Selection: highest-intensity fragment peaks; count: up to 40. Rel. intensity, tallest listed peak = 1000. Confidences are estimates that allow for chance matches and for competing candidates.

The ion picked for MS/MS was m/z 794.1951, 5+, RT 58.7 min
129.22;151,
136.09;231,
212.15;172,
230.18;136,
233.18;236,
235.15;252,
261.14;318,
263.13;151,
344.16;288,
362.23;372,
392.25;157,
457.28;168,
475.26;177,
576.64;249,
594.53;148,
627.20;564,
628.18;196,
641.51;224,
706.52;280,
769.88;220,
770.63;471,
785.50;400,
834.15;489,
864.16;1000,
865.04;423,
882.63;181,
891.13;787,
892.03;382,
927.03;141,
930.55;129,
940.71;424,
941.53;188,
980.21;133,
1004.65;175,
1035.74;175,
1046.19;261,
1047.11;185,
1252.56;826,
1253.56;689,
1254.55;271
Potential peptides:
1) YVEVHRPLSAEEQQNVQTMPYTLPAGFTQFKDNK isolated at M+1	30%
Peak labels:
864.16: y15++
1252.56: y11
891.13: b15++
1253.56: y11 iso1
834.15: b14++ or b21+++
940.71: b16++
261.14: y2
1046.19: b18-H2O++
235.15: a2
576.64: b10++
136.09: immonium Y
641.51: b11++
769.88: b13++
1004.65: b17++
392.25: b3
263.13: b2
980.21: y17++

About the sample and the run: Digestion protease: trypsin. Fragmentation by HCD; spectra measured on Orbitrap Fusion. Fragment masses are of low resolution, good to about 0.5 m/z.